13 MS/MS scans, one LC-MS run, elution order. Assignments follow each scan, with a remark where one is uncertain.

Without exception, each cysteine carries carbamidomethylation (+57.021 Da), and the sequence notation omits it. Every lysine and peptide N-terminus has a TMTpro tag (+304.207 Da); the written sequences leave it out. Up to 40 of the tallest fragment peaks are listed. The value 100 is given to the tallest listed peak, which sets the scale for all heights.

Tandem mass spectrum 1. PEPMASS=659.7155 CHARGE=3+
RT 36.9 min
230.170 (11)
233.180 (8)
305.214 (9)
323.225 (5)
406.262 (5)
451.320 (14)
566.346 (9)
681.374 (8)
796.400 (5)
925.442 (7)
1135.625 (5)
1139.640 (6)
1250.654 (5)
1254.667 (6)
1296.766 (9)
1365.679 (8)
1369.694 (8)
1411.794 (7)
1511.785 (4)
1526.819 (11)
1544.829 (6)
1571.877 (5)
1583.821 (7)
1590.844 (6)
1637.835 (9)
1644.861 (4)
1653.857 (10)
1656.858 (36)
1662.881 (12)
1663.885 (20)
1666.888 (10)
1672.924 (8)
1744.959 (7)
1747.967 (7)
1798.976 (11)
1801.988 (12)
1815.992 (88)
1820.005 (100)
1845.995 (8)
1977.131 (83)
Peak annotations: y1 = 451.320 | y2 = 566.346 | y3 = 681.374 | y4 = 796.400 | y5 = 925.442 | y8 = 1571.877 | b1 = 406.262 | b6 = 1296.766 | b7 = 1411.794 | b8 = 1526.819 | prec = 1977.131 | tag ion = 305.214
Proposed peptides:
  TTLKEDDDK [90%]

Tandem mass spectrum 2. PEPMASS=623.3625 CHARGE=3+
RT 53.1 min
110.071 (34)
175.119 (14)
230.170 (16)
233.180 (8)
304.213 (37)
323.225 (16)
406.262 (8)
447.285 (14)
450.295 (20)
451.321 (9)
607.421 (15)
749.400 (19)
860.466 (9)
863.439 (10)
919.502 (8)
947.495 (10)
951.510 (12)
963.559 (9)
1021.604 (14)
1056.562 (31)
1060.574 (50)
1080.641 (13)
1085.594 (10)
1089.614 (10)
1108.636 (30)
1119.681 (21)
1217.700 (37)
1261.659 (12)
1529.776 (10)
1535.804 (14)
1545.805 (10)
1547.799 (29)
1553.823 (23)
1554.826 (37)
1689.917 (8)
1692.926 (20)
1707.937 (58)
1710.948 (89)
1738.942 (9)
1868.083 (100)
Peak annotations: y1 = 451.321 | y2 = 607.421 | y2^2 = 304.213 | b9 = 1261.659 | y8-NH3 = 1217.700 | prec = 1868.083
Proposed peptides:
  SLEPSLDNTRK [40%]
  something unlisted [60%]

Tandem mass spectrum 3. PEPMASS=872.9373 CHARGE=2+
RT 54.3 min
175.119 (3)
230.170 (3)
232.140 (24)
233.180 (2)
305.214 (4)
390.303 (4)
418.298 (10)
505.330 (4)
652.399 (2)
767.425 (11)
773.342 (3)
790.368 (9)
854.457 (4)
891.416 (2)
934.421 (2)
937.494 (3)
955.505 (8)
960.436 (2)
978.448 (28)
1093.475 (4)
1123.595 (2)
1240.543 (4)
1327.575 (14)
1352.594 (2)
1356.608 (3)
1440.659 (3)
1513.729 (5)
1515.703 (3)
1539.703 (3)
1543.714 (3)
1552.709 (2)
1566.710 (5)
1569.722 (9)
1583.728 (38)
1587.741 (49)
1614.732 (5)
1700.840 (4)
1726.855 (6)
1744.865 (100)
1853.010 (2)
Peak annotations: y1 = 175.119 | y2 = 232.140 | y8 = 790.368 | y9 = 891.416 | y10 = 978.448 | y11 = 1093.475 | y12 = 1240.543 | y13 = 1327.575 | b1 = 418.298 | b2 = 505.330 | b3 = 652.399 | b4 = 767.425 | b5 = 854.457 | b6 = 955.505 | b8 = 1123.595 | b12 = 1513.729 | y8-NH3 = 773.342 | y10-H2O = 960.436 | b6-H2O = 937.494 | a1 = 390.303 | prec = 1744.865 | tag ion = 305.214
Proposed peptides:
  LSFDSTPASSTDGR [99%]

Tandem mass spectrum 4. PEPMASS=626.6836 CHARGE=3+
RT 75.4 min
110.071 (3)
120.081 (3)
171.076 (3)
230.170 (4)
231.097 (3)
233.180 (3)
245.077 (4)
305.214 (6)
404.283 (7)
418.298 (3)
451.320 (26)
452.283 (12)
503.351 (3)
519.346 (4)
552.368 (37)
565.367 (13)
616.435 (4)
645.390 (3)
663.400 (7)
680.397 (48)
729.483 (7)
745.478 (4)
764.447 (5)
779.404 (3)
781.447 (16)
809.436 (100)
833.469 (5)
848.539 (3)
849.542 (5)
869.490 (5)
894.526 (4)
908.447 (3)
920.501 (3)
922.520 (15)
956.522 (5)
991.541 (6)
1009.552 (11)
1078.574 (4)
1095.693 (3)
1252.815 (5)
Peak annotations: y1 = 451.320 | y2 = 552.368 | y5 = 869.490 | y6 = 956.522 | b1 = 452.283 | b2 = 565.367 | b3 = 680.397 | b4 = 809.436 | b5 = 922.520 | b6 = 1009.552 | y3-H2O = 663.400 | y4-H2O = 764.447 | b6-H2O = 991.541 | b7-H2O = 1078.574 | a5 = 894.526 | int. TE = 231.097 | int. DE = 245.077 | immonium F = 120.081 | tag ion = 305.214
Proposed peptides:
  FLDEISSTETK [99%]

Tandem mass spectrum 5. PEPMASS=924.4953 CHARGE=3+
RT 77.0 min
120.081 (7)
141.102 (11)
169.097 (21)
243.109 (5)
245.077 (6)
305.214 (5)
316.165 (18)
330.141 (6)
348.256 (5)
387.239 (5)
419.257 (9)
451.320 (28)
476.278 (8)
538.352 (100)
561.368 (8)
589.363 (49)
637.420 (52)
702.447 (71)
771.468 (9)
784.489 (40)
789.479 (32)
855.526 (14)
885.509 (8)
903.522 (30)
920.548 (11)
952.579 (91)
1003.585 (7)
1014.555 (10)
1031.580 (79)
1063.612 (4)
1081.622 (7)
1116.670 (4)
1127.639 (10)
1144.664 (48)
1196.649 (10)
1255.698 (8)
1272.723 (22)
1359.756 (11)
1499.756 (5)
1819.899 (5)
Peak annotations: y1 = 451.320 | y2 = 538.352 | y3 = 637.420 | y4 = 784.489 | y5 = 855.526 | y6 = 952.579 | y7 = 1081.622 | y8 = 1196.649 | y11 = 1499.756 | b1 = 419.257 | b2 = 476.278 | b3 = 589.363 | b4 = 702.447 | b5 = 789.479 | b6 = 903.522 | b7 = 1031.580 | b8 = 1144.664 | b9 = 1272.723 | b10 = 1359.756 | b14 = 1819.899 | y7-H2O = 1063.612 | b5-H2O = 771.468 | b6-H2O = 885.509 | b7-NH3 = 1014.555 | b8-NH3 = 1127.639 | b9-NH3 = 1255.698 | a3 = 561.368 | a7 = 1003.585 | a8 = 1116.670 | int. PA-CO = 141.102 | int. PA = 169.097 | int. NQ = 243.109 | int. ED = 245.077 | int. PAF = 316.165 | int. SNQ = 330.141 | immonium F = 120.081 | tag ion = 305.214
Proposed peptides:
  NGLLSNQLQSSEDEPAFVSK [99%]

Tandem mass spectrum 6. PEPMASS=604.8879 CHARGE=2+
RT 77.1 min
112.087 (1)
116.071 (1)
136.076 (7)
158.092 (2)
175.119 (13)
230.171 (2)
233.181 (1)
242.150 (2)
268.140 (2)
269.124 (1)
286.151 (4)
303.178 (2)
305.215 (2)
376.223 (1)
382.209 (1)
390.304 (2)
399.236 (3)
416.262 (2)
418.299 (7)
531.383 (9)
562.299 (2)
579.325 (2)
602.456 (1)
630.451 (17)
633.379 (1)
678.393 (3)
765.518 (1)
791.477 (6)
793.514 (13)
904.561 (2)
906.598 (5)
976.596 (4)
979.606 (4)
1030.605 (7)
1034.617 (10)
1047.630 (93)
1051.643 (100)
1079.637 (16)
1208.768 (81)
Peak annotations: y1 = 175.119 | y2 = 303.178 | y3 = 416.262 | y4 = 579.325 | y5 = 678.393 | y6 = 791.477 | b1 = 418.299 | b2 = 531.383 | b3 = 630.451 | b4 = 793.514 | b5 = 906.598 | y1-NH3 = 158.092 | y2-NH3 = 286.151 | y3-NH3 = 399.236 | y4-NH3 = 562.299 | a1 = 390.304 | a3 = 602.456 | a4 = 765.518 | prec = 1208.768 | int. LVY = 376.223 | immonium R-NH3 = 112.087 | immonium Y = 136.076 | tag ion = 305.215
Proposed peptides:
  LLVYLQR [99%]

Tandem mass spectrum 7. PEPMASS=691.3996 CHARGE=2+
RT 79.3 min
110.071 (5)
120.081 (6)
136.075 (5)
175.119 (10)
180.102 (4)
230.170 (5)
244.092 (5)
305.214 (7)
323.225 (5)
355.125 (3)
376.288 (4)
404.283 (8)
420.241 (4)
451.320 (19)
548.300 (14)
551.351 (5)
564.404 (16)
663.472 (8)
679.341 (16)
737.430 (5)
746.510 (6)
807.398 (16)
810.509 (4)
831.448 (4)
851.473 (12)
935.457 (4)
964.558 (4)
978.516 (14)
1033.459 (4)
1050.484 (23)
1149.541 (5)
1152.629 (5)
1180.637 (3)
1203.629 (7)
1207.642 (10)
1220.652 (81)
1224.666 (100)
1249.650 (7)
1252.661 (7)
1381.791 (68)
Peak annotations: y1 = 175.119 | y7 = 831.448 | y8 = 978.516 | b1 = 404.283 | b2 = 551.351 | b3 = 737.430 | b4 = 851.473 | b5 = 964.558 | a1 = 376.288 | prec = 1381.791 | immonium F = 120.081 | tag ion = 305.214
Proposed peptides:
  VFWNLAATR [90%]

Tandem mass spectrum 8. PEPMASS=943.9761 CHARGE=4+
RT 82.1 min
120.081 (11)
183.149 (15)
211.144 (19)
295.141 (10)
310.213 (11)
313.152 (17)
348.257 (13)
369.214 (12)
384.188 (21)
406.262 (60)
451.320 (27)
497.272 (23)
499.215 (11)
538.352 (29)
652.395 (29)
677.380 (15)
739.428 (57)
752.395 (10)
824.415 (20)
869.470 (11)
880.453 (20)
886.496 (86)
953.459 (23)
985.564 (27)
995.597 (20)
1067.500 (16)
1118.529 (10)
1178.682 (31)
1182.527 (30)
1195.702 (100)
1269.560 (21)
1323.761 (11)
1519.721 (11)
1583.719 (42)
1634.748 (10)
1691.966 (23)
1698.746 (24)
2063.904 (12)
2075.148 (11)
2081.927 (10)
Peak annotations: y1 = 451.320 | y2 = 538.352 | y3 = 652.395 | y4 = 739.428 | y5 = 886.496 | y6 = 985.564 | y8 = 1195.702 | y9 = 1323.761 | y13 = 1691.966 | y17 = 2075.148 | b1 = 406.262 | b4 = 677.380 | b5 = 824.415 | b6 = 953.459 | b7 = 1067.500 | b8 = 1182.527 | b9 = 1269.560 | b12 = 1583.719 | b13 = 1698.746 | b17 = 2081.927 | y5-NH3 = 869.470 | y8-NH3 = 1178.682 | b8-CH4SO = 1118.529 | b12-CH4SO = 1519.721 | b13-CH4SO = 1634.748 | b17-H2O = 2063.904 | int. PL-CO = 183.149 | int. PL = 211.144 | int. PSQ-H2O = 295.141 | int. PLV = 310.213 | int. PSQ = 313.152 | int. APSL = 369.214 | int. PSQA = 384.188 | int. PSLAQ = 497.272 | immonium F = 120.081
Proposed peptides:
  TPSSM[+15.9949]ENDSSNLDPSQAPSLAQPLVFSNSK [99%]

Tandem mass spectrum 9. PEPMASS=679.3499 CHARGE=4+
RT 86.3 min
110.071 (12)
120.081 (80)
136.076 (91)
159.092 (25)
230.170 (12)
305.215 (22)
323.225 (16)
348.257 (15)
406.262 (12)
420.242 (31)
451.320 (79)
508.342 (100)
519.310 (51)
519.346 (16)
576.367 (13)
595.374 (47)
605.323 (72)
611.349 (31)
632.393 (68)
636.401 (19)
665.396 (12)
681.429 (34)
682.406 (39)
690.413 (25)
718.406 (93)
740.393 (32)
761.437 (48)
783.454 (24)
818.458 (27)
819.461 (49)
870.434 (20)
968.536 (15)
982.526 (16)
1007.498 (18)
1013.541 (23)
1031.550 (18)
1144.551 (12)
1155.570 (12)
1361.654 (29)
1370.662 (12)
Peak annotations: y1 = 451.320 | y2 = 611.349 | y3 = 740.393 | b1 = 420.242 | b3 = 605.323 | b4 = 718.406 | a4 = 690.413 | immonium W = 159.092 | tag ion = 305.215
Proposed peptides:
  DANLPAGSMAAVGLSWEECK [90%]

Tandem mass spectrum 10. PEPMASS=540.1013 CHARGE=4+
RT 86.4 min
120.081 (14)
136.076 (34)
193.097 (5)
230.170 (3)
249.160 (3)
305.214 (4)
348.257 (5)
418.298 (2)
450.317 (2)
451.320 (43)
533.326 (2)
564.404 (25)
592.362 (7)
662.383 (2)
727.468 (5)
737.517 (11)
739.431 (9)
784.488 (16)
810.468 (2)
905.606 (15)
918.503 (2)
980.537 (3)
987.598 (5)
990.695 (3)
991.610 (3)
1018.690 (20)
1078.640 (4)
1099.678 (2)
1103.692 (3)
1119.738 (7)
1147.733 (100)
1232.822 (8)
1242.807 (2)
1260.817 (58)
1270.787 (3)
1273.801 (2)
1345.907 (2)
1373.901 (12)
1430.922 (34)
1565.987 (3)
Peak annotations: y1 = 451.320 | y2 = 564.404 | y3 = 727.468 | y4 = 784.488 | b1 = 737.517 | b3 = 905.606 | b4 = 1018.690 | b5 = 1147.733 | b6 = 1260.817 | b7 = 1373.901 | b8 = 1430.922 | b6-H2O = 1242.807 | a4 = 990.695 | a5 = 1119.738 | a6 = 1232.822 | a7 = 1345.907 | immonium Y = 136.076 | tag ion = 305.214
Proposed peptides:
  KPALELLGYLK [99%]

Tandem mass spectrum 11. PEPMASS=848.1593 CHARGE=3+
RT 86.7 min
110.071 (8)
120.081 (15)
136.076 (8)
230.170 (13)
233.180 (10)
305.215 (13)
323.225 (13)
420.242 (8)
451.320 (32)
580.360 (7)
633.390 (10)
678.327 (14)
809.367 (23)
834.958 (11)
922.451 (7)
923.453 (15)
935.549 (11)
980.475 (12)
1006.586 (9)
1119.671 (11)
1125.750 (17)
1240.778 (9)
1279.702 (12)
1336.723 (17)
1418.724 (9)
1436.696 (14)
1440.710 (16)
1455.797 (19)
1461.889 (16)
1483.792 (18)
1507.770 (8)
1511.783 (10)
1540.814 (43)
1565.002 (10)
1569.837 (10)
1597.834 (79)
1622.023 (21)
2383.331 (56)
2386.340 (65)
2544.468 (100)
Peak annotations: y1 = 451.320 | y2 = 580.360 | y4 = 1125.750 | y5 = 1240.778 | b1 = 420.242 | b3 = 678.327 | b4 = 809.367 | b5 = 922.451 | tag ion = 305.215
Proposed peptides:
  DEEMIGPIIDKLEK [90%]

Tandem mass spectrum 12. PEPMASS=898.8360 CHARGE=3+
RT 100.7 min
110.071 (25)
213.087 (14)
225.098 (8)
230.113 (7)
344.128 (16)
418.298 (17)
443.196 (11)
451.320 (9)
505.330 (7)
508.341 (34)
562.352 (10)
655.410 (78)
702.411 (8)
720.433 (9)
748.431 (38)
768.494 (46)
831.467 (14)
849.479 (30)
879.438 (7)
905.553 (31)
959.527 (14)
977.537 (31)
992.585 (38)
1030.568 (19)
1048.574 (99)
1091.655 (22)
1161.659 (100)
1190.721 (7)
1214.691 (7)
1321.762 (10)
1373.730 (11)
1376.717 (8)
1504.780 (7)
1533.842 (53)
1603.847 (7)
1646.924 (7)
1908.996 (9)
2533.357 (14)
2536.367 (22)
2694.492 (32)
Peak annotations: y1 = 451.320 | y2 = 508.341 | y3 = 655.410 | y4 = 768.494 | y5 = 905.553 | y6 = 992.585 | y7 = 1091.655 | y8 = 1190.721 | y9 = 1321.762 | y11 = 1533.842 | y12 = 1646.924 | b1 = 418.298 | b2 = 505.330 | b3 = 562.352 | b4 = 748.431 | b5 = 849.479 | b6 = 977.537 | b7 = 1048.574 | b8 = 1161.659 | b10 = 1373.730 | b11 = 1504.780 | b12 = 1603.847 | b5-H2O = 831.467 | b6-H2O = 959.527 | b7-H2O = 1030.568 | b15-H2O = 1908.996 | a4 = 720.433 | prec = 2694.492 | int. PD = 213.087 | int. SH = 225.098 | int. TQ = 230.113 | int. PDM = 344.128 | int. PDMV = 443.196 | immonium H = 110.071
Proposed peptides:
  ISGWTQALPDMVVSHLFGK [99%]

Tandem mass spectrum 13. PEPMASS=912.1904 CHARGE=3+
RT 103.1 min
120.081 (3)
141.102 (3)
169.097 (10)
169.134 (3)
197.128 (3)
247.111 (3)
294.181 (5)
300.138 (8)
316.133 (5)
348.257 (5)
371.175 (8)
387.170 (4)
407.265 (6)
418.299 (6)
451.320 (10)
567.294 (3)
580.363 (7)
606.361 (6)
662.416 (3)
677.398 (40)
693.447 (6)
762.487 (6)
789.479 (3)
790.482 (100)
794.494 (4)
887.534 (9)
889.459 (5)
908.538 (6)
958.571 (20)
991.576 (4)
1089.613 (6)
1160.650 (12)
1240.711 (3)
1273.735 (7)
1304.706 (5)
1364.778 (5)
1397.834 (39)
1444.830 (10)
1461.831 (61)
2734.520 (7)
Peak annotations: y1 = 451.320 | y2 = 580.363 | y3 = 693.447 | y4 = 794.494 | y5 = 908.538 | y9 = 1364.778 | y10 = 1461.831 | b1 = 418.299 | b3 = 606.361 | b4 = 677.398 | b5 = 790.482 | b6 = 887.534 | b7 = 958.571 | b8 = 1089.613 | b9 = 1160.650 | b10 = 1273.735 | y6-CH4SO = 991.576 | y10-CH4SO = 1397.834 | a5 = 762.487 | int. PA-CO = 141.102 | int. PA = 169.097 | int. PV-CO = 169.134 | int. PV = 197.128 | int. PPV = 294.181 | int. PAM = 300.138 | int. PAMA = 371.175 | int. IPPV = 407.265
Proposed peptides:
  IGMAIPAMAIPPVIM[+15.9949]NTLEK [99%]

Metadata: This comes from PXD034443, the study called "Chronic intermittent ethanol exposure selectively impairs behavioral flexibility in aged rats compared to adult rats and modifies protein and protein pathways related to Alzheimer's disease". Biological source: Rattus norvegicus. Young adult (8 weeks) and aged (70 weeks) rats received ethanol or water by gavage every other day ten times, then were tested for spatial memory and behavioral flexibility. Hippocampal proteomes and phosphoproteomes were compared between ethanol- and water-treated rats within each age group using TMTpro multiplexing, with one plex per age group fractionated into many runs. The proteins were cleaved with trypsin. For these measurements the instrument was Q Exactive HF.